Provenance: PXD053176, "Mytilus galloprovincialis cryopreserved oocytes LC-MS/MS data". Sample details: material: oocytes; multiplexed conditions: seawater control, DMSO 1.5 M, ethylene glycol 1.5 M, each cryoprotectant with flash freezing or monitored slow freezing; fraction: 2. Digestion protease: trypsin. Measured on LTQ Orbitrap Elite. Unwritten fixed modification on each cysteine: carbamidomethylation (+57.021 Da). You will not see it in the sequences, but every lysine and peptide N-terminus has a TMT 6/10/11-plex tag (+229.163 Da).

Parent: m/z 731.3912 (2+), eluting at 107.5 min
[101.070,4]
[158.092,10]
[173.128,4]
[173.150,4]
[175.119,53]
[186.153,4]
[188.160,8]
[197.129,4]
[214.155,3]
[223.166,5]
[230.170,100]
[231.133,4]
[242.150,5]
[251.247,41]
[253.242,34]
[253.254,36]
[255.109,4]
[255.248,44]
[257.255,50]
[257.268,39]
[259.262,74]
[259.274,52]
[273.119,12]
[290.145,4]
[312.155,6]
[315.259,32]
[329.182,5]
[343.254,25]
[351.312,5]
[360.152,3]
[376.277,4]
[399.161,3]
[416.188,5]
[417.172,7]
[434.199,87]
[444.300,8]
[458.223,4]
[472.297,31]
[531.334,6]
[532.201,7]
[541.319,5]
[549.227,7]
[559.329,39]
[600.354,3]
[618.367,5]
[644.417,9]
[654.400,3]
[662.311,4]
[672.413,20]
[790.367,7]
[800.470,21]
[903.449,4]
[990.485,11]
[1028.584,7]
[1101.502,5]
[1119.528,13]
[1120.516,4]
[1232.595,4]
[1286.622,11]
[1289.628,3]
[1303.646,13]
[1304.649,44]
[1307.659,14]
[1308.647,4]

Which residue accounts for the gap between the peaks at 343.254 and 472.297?
The match is glutamate (E): gap 129.043, residue mass 129.043.

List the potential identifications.
IESIQLDGSDR
Confidence: 0.99

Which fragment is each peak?
175.119: y1, 290.145: y2, 434.199: y4, 549.227: y5, 662.311: y6, 790.367: y7, 903.449: y8, 990.485: y9, 1119.528: y10, 343.254: b1, 472.297: b2, 559.329: b3, 672.413: b4, 800.470: b5, 1028.584: b7, 158.092: y1-NH3, 273.119: y2-NH3, 360.152: y3-NH3, 416.188: y4-H2O, 417.172: y4-NH3, 532.201: y5-NH3, 541.319: b3-H2O, 654.400: b4-H2O, 315.259: a1, 444.300: a2, 531.334: a3, 644.417: a4, 329.182: int(SIQ), 458.223: int(ESIQ), 101.070: imm Q, 230.170: tag ion

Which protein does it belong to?
Low-density lipoprotein receptor-related protein 4 (MGAL_10B090227, A0A8B6H8C3), residues 415 to 425.

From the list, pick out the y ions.
y1, y2, y4, y5, y6, y7, y8, y9 and y10.

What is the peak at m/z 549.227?
m/z 549.227 is assigned as y5, that is, the last 5 residues (DGSDR), charge 1+.

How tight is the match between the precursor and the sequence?
theoretical_mz=731.3910; error=+0.3 ppm.